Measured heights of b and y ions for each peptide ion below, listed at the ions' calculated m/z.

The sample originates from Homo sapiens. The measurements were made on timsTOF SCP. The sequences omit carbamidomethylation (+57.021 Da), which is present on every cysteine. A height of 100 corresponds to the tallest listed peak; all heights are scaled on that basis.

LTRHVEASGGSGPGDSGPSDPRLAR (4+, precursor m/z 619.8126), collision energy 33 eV
246.156(48) [y2]
306.701(80) [y5^2]
359.240(48) [y3]
368.709(82) [b6^2]
371.240(37) [b3]
404.227(18) [b7^2]
447.743(73) [b8^2]
476.254(58) [b9^2]
484.767(7) [y9^2]
508.299(57) [b4]
528.283(41) [y10^2]
576.791(46) [b12^2]
585.797(74) [y11^2]
607.367(100) [b5]
612.394(9) [y5]
614.307(94) [y12^2]
662.834(40) [y13^2]
711.342(41) [b15^2]
734.861(64) [y15^2]
736.410(18) [b6]
754.858(41) [b16^2]
763.371(39) [y16^2]
783.369(41) [b17^2]
791.882(74) [y17^2]
807.447(33) [b7]
894.479(40) [b8]
1152.576(9) [b12]

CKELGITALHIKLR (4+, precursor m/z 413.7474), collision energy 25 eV
288.203(36) [y2]
289.133(43) [b2]
333.724(100) [y5^2]
351.186(62) [b6^2]
390.266(38) [y6^2]
416.298(57) [y3]
418.175(69) [b3]
425.785(78) [y7^2]
476.309(47) [y8^2]
529.382(58) [y4]
531.260(35) [b4]
561.361(34) [y10^2]
588.281(31) [b5]
666.441(44) [y5]
779.525(52) [y6]
850.562(27) [y7]
951.610(54) [y8]

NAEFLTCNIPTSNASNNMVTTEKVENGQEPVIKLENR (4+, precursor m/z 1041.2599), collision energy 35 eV
289.162(42) [y2]
418.204(39) [y3]
462.198(100) [b4]
484.798(64) [y8^2]
575.282(19) [b5]
676.330(56) [b6]
836.361(38) [b7]
950.404(74) [b8]
1042.553(54) [y18^2]
1063.488(72) [b9]